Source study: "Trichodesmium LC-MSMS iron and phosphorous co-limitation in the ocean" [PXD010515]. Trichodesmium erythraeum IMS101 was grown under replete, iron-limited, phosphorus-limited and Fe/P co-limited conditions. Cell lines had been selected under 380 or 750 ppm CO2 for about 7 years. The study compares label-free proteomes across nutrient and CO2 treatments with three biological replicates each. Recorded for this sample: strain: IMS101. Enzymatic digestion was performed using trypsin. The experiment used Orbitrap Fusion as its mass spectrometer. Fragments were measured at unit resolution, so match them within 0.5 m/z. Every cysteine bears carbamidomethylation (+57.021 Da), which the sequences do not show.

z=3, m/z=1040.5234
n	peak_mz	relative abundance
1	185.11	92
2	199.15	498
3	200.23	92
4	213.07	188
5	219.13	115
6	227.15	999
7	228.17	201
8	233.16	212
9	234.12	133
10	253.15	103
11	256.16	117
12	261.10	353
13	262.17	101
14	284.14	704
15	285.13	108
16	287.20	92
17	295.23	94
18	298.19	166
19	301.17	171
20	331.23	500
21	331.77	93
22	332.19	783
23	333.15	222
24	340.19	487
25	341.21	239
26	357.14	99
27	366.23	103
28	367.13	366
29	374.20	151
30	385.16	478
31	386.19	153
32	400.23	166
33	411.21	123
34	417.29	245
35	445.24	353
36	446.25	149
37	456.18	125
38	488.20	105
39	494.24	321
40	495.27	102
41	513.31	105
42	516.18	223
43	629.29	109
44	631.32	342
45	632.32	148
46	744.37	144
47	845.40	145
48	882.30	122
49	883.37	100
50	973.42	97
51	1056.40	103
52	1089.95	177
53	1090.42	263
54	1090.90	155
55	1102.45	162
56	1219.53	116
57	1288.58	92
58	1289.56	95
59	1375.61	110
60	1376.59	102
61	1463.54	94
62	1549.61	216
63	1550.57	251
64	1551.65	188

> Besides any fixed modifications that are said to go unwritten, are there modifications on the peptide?
No reportable modification.

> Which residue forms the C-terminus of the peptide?
Lysine [K].

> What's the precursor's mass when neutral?
The calculation (m/z − 1.00728) × 3 returns 3118.548 Da.

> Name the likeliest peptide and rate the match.
1) LLLFAPDATPWTMISSSWEQTIHYPSK - very strong

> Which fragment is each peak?
a2 199.15
b2 227.15
y2 234.12
y3 331.23
b3 340.19
y4 494.24
y4 isotope 495.27
y5 631.32
y5 isotope 632.32
y6 744.37
y7 845.40
y8 973.42
y18 2+ 1089.95
y9 1102.45
y10 1288.58
y11 1375.61
y11 isotope 1376.59
y13 1549.61
y13 isotope 1550.57

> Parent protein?
VWFA domain-containing protein (Tery_3508, Q10YS6), residues 183 to 209.